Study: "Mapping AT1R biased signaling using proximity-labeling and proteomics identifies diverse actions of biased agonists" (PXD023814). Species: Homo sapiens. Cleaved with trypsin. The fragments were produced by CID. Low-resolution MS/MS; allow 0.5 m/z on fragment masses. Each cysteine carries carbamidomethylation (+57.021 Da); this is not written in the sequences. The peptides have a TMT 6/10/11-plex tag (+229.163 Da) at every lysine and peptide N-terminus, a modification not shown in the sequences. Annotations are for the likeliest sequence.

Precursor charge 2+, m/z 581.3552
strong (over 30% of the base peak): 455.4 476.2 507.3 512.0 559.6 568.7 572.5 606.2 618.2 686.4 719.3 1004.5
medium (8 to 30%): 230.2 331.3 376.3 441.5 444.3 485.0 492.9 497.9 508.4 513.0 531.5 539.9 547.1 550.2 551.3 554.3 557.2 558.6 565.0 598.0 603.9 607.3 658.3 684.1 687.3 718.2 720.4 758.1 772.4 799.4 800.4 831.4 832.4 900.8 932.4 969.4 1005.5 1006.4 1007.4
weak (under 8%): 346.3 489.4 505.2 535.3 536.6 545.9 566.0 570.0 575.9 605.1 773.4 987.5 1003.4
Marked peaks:
346.3,y3-17
444.3,b2
476.2,y4
557.2,b3
572.5,precursor-18(2+)
686.4,b4
687.3,b4 iso1
799.4,b5
800.4,b5 iso1
831.4,y7
832.4,y7 iso1
969.4,b7-18
987.5,b7
Putative IDs:
#1 TILEITSR | 99%
Chemical formula: C48[13C]4H93N12[15N]O16
Theoretical neutral mass: 1160.6968 Da
Error: -0.8 ppm
Share of listed intensity explained: 26%
Backbone bonds with an ion: 6 of 7
Protein match: Dedicator of cytokinesis protein 4 (DOCK4, Q8N1I0)
Precursor neutral mass: 1160.696 Da